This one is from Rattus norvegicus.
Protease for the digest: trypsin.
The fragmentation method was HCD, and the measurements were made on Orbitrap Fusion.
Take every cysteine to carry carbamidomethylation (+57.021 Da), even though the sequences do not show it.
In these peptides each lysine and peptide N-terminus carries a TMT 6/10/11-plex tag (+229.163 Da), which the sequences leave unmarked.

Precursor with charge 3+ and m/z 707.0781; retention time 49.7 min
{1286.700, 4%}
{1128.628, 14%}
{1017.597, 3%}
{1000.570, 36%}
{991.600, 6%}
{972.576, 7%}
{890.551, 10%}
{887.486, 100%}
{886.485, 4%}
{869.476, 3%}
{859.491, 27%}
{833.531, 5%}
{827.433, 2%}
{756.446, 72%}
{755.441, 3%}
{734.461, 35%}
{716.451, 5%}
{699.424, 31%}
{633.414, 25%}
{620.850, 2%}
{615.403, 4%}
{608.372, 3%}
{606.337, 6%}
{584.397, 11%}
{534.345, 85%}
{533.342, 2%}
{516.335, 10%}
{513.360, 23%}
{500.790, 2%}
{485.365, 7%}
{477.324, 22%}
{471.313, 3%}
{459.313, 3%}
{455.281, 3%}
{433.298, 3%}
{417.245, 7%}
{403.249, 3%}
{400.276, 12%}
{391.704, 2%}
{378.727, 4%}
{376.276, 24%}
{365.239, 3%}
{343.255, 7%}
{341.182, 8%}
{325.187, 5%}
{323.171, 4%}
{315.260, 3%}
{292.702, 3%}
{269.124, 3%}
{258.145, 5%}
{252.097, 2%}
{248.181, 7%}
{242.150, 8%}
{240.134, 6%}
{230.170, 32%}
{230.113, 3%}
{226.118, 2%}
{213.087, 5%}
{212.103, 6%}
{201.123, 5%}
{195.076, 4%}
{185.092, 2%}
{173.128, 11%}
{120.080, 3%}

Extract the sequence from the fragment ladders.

The precursor has m/z 707.0781 and charge 3+, which gives a neutral mass of 2118.212 Da.

y ions: C-terminus first, starting mass water plus a proton (19.018):
y1 376.276: +357.258 = K(+229.16)
y2 477.324: +101.048 = T
y3 534.345: +57.021 = G
y4 633.414: +99.069 = V
y5 734.461: +101.047 = T
y6 833.531: +99.070 = V
y7 890.551: +57.020 = G
y8 991.600: +101.049 = T
The gap from the last y ion to the whole peptide (MH+) is 1127.62, which corresponds to a gap, left open

Beginning at a proton (1.007), read the b ions from the N-terminus:
b1 343.255: +342.248 = L/I with the terminal +229.16
b2 400.276: +57.021 = G
b3 513.360: +113.084 = L/I
b4 584.397: +71.037 = A
b5 699.424: +115.027 = D
b6 756.446: +57.022 = G
b7 887.486: +131.040 = M
b8 1000.570: +113.084 = L/I
b9 1128.628: +128.058 = Q
b11 1286.700: +158.072 = perhaps A + S, or G + T (order unknown)

The matching peptide is LGIADGMLQTGVTVGTK; 2118.212 Da is its calculated mass. Telling L from I takes more than these masses.

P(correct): 99%
Assigned peaks: 173.128 [internal VT-CO]; 201.123 [internal VT]; 212.103 [internal QT-H2O]; 230.113 [internal QT]; 230.170 [tag ion]; 240.134 [internal TGV-H2O]; 242.150 [internal LQ]; 258.145 [internal TGV]; 315.260 [a1+]; 343.255 [b1+]; 376.276 [y1+]; 400.276 [b2+]; 459.313 [y2-H2O+]; 477.324 [y2+]; 485.365 [a3+]; 513.360 [b3+]; 516.335 [y3-H2O+]; 534.345 [y3+]; 584.397 [b4+]; 615.403 [y4-H2O+]; 633.414 [y4+]; 699.424 [b5+]; 716.451 [y5-H2O+]; 734.461 [y5+]; 756.446 [b6+]; 833.531 [y6+]; 859.491 [a7+]; 869.476 [b7-H2O+]; 887.486 [b7+]; 890.551 [y7+]; 972.576 [a8+]; 991.600 [y8+]; 1000.570 [b8+]; 1128.628 [b9+]; 1286.700 [b11+]